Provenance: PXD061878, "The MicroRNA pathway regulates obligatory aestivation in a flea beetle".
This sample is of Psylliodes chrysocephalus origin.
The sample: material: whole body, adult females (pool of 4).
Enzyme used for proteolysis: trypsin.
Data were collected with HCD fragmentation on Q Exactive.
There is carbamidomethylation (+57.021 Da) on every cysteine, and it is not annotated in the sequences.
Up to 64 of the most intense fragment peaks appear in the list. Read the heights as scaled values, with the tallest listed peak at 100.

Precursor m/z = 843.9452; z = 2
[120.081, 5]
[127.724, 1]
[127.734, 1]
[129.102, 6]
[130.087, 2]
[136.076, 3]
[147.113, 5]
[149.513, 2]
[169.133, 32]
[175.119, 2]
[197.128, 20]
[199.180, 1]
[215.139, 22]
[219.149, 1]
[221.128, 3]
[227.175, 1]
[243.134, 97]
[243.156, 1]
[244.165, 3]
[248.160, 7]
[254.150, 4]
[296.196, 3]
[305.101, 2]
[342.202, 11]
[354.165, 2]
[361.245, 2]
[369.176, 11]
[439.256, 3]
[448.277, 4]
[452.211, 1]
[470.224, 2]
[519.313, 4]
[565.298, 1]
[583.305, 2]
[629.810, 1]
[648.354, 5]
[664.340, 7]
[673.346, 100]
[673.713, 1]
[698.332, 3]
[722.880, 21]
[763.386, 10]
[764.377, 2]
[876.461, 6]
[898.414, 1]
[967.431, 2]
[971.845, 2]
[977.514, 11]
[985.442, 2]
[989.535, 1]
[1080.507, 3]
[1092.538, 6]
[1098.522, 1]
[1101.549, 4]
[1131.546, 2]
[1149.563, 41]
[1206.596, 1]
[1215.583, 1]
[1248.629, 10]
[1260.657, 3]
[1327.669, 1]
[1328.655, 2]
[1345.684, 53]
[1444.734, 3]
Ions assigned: {"129.10": "y1-18", "130.09": "y1-17", "147.11": "y1", "169.13": "internal VP-28", "197.13": "internal VP", "215.14": "a2", "243.13": "b2", "248.16": "y2", "254.15": "internal PVG", "296.20": "internal VPV", "342.20": "b3", "361.25": "y3", "369.18": "internal PVGD", "439.26": "b4", "448.28": "y4", "470.22": "internal PVGDT", "519.31": "y5", "583.31": "internal PVGDTI", "648.35": "y6", "664.34": "y13-18^2", "673.35": "y13^2", "722.88": "y14^2", "763.39": "y7", "876.46": "y8", "977.51": "y9", "1092.54": "y10", "1131.55": "y11-18", "1149.56": "y11", "1248.63": "y12", "1327.67": "y13-18", "1328.66": "y13-17", "1345.68": "y13"}
Peptide call: LEVPVGDTIDEASITK
Match confidence: 0.99
Modified residues: none; Monoisotopic mass: 1685.8723 Da; Precursor mass error: +2.1 ppm; Explained intensity: 89%; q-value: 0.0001; From protein: ATP-citrate synthase (PSYICH_LOCUS3022, A0A9P0CK62); Neutral mass: 1685.876 Da; Order not fixed by the main ion series: L1-E2